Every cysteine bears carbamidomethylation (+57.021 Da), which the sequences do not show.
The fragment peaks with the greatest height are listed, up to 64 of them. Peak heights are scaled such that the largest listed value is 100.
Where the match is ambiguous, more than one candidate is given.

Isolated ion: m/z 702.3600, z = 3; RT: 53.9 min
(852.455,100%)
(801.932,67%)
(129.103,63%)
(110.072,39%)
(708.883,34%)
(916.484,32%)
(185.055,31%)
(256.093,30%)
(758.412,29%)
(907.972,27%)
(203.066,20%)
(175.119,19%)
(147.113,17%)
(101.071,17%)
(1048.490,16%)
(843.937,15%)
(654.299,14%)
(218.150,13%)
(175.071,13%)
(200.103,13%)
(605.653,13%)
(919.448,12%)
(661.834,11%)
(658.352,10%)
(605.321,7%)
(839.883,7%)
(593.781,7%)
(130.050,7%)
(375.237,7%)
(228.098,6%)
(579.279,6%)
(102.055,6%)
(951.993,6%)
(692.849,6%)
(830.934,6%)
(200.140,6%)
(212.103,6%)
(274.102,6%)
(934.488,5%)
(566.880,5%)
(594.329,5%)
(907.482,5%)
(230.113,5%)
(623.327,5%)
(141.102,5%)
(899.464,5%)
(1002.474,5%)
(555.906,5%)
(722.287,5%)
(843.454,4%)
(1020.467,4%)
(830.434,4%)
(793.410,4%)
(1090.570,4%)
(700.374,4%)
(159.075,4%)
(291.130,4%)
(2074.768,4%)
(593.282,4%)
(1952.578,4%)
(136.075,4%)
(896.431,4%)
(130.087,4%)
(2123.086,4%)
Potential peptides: {"DSAQTSVTQAQREKAELSR": "secure, 99%"}
Calculated monoisotopic mass: 2104.0509 Da | Error: +3.5 ppm | Backbone bonds with an ion: 10 of 18 | Organism: Homo sapiens | Measured neutral mass: 2104.058 Da | Order taken from the database: D1-S2, A10-E16, L17-S18
Fragment assignments: [(852.455, "y15^2"), (801.932, "y14^2"), (708.883, "y12^2"), (916.484, "y16^2"), (185.055, "b2-H2O"), (256.093, "b3-H2O"), (758.412, "y13^2"), (907.972, "y16-NH3^2"), (203.066, "b2"), (175.119, "y1"), (101.071, "imm. Q"), (843.937, "y15-NH3^2"), (175.071, "a2"), (200.103, "int(AQ)"), (658.352, "y11^2"), (375.237, "y3"), (102.055, "imm. E"), (951.993, "y17^2"), (200.140, "int(KA)"), (212.103, "int(QT-H2O)"), (274.102, "b3"), (594.329, "y10^2"), (907.482, "y16-H2O^2"), (230.113, "int(QT)"), (843.454, "y15-H2O^2"), (793.410, "y14-NH3^2"), (700.374, "y12-NH3^2"), (159.075, "int(SA)")]

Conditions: Taxon: Homo sapiens. The sample: material: peripheral blood mononuclear cells; treatment: untreated control; extract: nuclear proteins; method: Q Exactive LC-MS/MS. The peptides result from digestion with trypsin. Fragmentation = HCD.